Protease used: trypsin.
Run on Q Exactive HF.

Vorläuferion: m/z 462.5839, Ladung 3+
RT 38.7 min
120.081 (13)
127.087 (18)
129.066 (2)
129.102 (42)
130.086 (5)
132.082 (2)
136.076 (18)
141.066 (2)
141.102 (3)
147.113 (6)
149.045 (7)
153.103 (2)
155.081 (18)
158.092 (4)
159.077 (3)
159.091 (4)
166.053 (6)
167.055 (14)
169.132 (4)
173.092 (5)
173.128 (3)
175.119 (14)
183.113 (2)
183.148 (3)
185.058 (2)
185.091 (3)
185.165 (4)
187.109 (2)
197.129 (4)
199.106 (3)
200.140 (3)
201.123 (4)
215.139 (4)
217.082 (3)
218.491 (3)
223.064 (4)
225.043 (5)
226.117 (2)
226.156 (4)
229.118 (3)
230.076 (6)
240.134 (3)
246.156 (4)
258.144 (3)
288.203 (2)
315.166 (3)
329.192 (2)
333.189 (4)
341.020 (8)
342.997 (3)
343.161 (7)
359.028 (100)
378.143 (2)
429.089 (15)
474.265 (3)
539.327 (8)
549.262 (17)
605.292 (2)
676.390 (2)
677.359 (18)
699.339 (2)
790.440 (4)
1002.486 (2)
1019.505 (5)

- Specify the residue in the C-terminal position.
  Arginine, symbol R.

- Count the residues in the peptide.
  It contains 13 residues.

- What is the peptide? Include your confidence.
  GPVIDNIKSEASR - 0.99

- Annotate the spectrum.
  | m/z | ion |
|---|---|
| 677.359 | y6 |
| 127.087 | a2 |
| 155.081 | b2 |
| 549.262 | y5 |
| 175.119 | y1 |
| 343.161 | int. IDN |
| 1019.505 | y9 |
| 158.092 | y1-17 |
| 333.189 | y3 |
| 226.156 | a3 |
| 790.440 | y7 |
| 1002.486 | y9-17 |